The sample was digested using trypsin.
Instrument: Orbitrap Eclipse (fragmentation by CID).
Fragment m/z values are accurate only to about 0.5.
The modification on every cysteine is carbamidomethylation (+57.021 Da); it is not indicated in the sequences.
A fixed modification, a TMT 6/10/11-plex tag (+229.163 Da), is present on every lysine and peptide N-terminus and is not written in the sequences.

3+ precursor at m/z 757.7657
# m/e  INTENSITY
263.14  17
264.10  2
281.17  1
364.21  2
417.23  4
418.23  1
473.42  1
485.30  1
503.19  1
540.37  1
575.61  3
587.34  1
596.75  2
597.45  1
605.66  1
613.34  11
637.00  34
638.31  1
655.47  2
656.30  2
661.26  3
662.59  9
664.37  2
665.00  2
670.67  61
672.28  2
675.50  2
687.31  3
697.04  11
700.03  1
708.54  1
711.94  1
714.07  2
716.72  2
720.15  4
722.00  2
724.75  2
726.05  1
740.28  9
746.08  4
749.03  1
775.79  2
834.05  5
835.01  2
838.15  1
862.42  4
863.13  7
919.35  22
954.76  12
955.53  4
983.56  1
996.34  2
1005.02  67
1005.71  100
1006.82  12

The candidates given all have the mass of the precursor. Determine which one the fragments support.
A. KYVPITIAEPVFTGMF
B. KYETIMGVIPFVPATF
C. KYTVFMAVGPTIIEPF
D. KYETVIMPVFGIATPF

Answer D: KYETVIMPVFGIATPF. b and y ion matches: 3 for A, 3 for B, 4 for C and 12 for D.

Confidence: high
Assigned peaks: 263.14 = y2; 364.21 = y3; 662.59 = b7^2+; 919.35 = b12^2+; 954.76 = b13^2+; 1005.02 = b14^2+